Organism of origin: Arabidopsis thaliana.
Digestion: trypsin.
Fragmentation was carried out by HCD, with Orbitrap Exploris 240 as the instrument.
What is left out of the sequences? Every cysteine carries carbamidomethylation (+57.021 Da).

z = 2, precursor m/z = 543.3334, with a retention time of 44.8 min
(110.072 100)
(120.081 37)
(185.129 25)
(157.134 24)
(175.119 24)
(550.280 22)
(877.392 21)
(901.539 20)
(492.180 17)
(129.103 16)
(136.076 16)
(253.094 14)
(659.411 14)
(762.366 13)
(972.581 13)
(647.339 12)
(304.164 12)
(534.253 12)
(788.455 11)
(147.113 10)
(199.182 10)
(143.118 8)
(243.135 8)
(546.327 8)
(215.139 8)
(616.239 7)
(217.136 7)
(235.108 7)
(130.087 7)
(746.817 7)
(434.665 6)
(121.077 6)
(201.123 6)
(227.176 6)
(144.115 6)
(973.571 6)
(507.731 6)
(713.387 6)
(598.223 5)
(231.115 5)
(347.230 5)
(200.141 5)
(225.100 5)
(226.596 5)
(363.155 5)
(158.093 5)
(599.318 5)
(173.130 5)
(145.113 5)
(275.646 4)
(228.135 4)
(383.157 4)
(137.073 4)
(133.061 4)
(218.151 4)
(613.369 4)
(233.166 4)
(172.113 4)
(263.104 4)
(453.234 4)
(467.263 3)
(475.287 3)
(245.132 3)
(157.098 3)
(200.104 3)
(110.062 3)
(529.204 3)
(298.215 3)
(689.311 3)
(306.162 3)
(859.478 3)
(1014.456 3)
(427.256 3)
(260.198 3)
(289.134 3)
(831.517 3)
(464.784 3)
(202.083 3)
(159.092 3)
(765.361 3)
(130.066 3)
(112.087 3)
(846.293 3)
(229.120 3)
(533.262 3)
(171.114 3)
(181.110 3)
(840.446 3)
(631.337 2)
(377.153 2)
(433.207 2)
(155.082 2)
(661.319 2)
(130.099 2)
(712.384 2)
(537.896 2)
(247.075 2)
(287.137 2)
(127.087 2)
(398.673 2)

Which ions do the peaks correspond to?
{"y_1 +K": 147.11, "y_2 +L": 260.20, "y_3 +S": 347.23, "y_4 +Q": 475.29, "y_5 +A": 546.33, "y_6 +L": 659.41, "y_7 +E": 788.46, "y_8 +L": 901.54, "y_9 +A": 972.58, "b_2 +IA": 185.13, "b_3 +L": 298.22, "b_4 +E": 427.26, "y_1-H2O": 129.10, "y_1-NH3": 130.09, "a_2": 157.13}

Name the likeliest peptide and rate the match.
IALELAQSLK
Reliability: 99%

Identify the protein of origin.
Protein FLUORESCENT IN BLUE LIGHT, chloroplastic (FLU, Q940U6), residues 228 to 237.

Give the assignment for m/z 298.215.
The peak at m/z 298.215 comes from b_3, that is, the first 3 residues (IAL), charge 1+.

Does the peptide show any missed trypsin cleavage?
Missed cleavages: none.